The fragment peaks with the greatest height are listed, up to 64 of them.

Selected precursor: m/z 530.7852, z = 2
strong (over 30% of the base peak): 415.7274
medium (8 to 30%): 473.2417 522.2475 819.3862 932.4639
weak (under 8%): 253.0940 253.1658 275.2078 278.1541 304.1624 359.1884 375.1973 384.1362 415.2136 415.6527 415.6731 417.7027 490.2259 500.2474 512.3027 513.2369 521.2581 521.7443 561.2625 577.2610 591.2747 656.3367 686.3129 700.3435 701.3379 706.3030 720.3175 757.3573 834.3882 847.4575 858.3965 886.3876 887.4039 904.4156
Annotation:
| m/z | ion |
|---|---|
| 304.1624 | y2 |
| 490.2259 | y4 |
| 591.2747 | y5 |
| 720.3175 | y6 |
| 819.3862 | y7 |
| 932.4639 | y8 |
Proposed peptide: KLVETGEER
Match confidence: very high
Other possibilities: -
Formula: C44H77N13O17; Explained intensity: 15%; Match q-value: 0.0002; Precursor neutral mass: 1059.556 Da; Order not fixed by the main ion series: G6-E7, E8-R9

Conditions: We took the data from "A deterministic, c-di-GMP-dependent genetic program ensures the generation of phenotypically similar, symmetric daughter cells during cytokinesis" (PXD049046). This one is from Myxococcus xanthus. Sample conditions: material: cells; treatment: biotin 100 µM and cephalexin 35 µg/ml; time: 4 h; medium: 1% CTT liquid medium; extract: streptavidin enrichment of biotinylated proteins, on-bead tryptic digest. Digested with trypsin. Peptides were fragmented with HCD and the spectra were recorded on Orbitrap Exploris 480.